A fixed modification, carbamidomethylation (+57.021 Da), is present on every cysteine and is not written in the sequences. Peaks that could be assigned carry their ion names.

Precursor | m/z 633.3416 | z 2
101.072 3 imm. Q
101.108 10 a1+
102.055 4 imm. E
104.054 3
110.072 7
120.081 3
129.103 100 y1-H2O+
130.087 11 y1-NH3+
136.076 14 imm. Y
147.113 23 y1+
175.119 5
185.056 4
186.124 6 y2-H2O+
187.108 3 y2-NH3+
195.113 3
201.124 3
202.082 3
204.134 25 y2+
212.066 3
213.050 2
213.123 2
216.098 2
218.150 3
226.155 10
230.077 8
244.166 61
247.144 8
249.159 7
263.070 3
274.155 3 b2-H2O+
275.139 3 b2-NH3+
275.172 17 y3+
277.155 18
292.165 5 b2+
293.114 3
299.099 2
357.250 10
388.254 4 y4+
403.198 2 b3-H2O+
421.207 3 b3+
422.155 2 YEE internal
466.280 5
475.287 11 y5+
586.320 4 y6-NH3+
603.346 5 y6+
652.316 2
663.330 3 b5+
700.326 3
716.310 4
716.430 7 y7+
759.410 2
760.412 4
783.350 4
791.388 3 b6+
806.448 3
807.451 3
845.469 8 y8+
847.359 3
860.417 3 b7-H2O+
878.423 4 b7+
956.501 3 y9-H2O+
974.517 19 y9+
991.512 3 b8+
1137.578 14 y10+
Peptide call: KYEELQSLAGK
ID confidence: 0.99
Modifications: none
Theoretical neutral mass: 1264.6663 Da
Mass error: +1.8 ppm
Share of listed intensity explained: 61%
Bond coverage: 10 of 10
Observed mass: 1264.669 Da
Order taken from the database: none

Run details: The sample analysed here came from Homo sapiens. Sample conditions: material: cell line; strain: OVCAR5. The technique used to fragment the peptides was HCD.